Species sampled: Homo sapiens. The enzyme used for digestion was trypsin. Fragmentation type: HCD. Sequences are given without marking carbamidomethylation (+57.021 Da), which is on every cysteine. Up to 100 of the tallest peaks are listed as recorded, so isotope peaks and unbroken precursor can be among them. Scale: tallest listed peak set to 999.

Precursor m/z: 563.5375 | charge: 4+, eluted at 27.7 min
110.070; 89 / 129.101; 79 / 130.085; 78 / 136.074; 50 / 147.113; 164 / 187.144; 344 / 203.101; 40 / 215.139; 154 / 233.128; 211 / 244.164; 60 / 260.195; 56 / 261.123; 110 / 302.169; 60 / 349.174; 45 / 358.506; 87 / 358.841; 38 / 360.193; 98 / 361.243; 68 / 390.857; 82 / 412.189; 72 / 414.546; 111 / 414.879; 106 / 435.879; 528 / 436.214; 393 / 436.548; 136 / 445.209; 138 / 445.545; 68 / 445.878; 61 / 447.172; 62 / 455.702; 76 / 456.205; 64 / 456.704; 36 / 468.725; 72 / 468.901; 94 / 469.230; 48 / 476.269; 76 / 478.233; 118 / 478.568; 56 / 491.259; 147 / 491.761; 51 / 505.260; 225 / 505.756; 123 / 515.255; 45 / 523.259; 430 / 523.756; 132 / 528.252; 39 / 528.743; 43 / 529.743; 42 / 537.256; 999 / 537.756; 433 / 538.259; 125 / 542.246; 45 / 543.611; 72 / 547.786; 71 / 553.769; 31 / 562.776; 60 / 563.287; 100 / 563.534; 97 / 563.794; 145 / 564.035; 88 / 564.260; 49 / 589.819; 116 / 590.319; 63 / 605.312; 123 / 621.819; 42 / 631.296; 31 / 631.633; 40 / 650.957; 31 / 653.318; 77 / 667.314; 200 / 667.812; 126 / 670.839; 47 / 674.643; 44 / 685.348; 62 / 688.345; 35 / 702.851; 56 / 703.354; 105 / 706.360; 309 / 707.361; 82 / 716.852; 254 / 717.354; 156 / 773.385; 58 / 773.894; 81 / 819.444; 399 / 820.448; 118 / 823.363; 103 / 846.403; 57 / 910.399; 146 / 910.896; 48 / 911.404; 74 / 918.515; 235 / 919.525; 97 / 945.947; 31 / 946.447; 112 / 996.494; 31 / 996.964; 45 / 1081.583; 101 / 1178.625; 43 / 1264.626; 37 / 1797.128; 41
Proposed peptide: FRNM(ox)RSQHPYVLTEDTLK 99%
PTMs: oxidation on M4 | Chemical formula: C98H155N29O30S | Matched intensity: 58% | Bond coverage: 11 of 17 | Species: Homo sapiens
Peak identities: 110.070: imm H | 129.101: y1-H2O | 130.085: y1-NH3 | 136.074: imm Y | 147.113: y1 | 187.144: internal-LT-CO | 215.139: internal-LT | 233.128: internal-PY-CO | 260.195: y2 | 261.123: internal-PY | 358.506: b8 3+ | 358.841: b8 3+ 13C | 360.193: internal-PYV | 361.243: y3 | 390.857: b9 3+ | 445.209: b10 3+ | 445.545: b10 3+ 13C | 445.878: b10 3+ 13C2 | 447.172: internal-TEDT | 468.725: b7 2+ | 469.230: b7 2+ 13C | 476.269: y4 | 478.233: b11 3+ | 478.568: b11 3+ 13C | 528.252: b8-H2O 2+ | 528.743: b8-NH3 2+ | 537.256: b8 2+ | 537.756: b8 2+ 13C | 538.259: b8 2+ 13C2 | 563.534: precursor 4+ | 589.819: y10 2+ | 590.319: y10 2+ 13C | 605.312: y5 | 667.314: b10 2+ | 667.812: b10 2+ 13C | 688.345: y6-H2O | 703.354: b5-H2O | 706.360: y6 | 707.361: y6 13C | 716.852: b11 2+ | 717.354: b11 2+ 13C | 773.385: b12 2+ | 819.444: y7 | 820.448: y7 13C | 918.515: y8 | 919.525: y8 13C | 945.947: b15 2+ | 1081.583: y9 | 1178.625: y10